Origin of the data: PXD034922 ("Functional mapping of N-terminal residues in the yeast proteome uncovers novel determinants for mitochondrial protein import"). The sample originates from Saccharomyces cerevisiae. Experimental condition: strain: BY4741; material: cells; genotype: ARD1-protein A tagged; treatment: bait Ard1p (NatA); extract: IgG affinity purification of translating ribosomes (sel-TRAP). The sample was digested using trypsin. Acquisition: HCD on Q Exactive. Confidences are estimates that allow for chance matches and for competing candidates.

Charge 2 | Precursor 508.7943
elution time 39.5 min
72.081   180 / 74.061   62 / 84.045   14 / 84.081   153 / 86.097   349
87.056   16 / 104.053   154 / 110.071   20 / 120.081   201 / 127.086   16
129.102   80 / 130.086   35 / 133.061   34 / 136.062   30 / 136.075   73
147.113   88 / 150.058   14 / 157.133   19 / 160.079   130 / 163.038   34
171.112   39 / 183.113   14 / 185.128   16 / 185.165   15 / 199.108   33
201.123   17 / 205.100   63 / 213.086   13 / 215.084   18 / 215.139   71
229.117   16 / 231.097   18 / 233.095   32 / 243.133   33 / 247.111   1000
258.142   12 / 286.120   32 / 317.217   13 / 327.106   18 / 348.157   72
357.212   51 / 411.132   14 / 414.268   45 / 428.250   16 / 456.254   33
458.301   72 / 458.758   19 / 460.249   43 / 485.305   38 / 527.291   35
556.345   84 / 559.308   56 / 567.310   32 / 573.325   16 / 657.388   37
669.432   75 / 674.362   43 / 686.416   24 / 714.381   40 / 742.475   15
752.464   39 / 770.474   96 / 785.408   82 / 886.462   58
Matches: {"KALTAAITPM": "confident"}
Mods: none
Molecular formula: C45H81N11O13S
Precursor mass error: +0.4 ppm
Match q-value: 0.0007
Precursor neutral mass: 1015.574 Da
Specificity: one end was not made by the enzyme
Stretches of unproven order: K1-T4
Matched peaks:
72.081   180 <?> / 74.061   62 <Imm-T> / 84.045   14 <?> / 84.081   153 <Imm-K-17> / 86.097   349 <Imm-L/I>
87.056   16 <?> / 104.053   154 <Imm-M> / 110.071   20 <?> / 120.081   201 <?> / 127.086   16 <?>
129.102   80 <?> / 130.086   35 <?> / 133.061   34 <?> / 136.062   30 <?> / 136.075   73 <?>
147.113   88 <?> / 150.058   14 <y1> / 157.133   19 <AL-28 internal> / 160.079   130 <?> / 163.038   34 <?>
171.112   39 <TP-28 internal> / 183.113   14 <b2-17> / 185.128   16 <AL internal> / 185.165   15 <?> / 199.108   33 <TP internal>
201.123   17 <?> / 205.100   63 <?> / 213.086   13 <?> / 215.084   18 <?> / 215.139   71 <LT internal>
229.117   16 <?> / 231.097   18 <?> / 233.095   32 <?> / 243.133   33 <?> / 247.111   1000 <y2>
258.142   12 <?> / 286.120   32 <?> / 317.217   13 <?> / 327.106   18 <?> / 348.157   72 <y3>
357.212   51 <ALTA internal> / 411.132   14 <?> / 414.268   45 <b4> / 428.250   16 <?> / 456.254   33 <?>
458.301   72 <?> / 458.758   19 <?> / 460.249   43 <?> / 485.305   38 <b5> / 527.291   35 <?>
556.345   84 <b6> / 559.308   56 <?> / 567.310   32 <?> / 573.325   16 <?> / 657.388   37 <?>
669.432   75 <b7> / 674.362   43 <?> / 686.416   24 <?> / 714.381   40 <?> / 742.475   15 <a8>
752.464   39 <b8-18> / 770.474   96 <b8> / 785.408   82 <?> / 886.462   58 <?>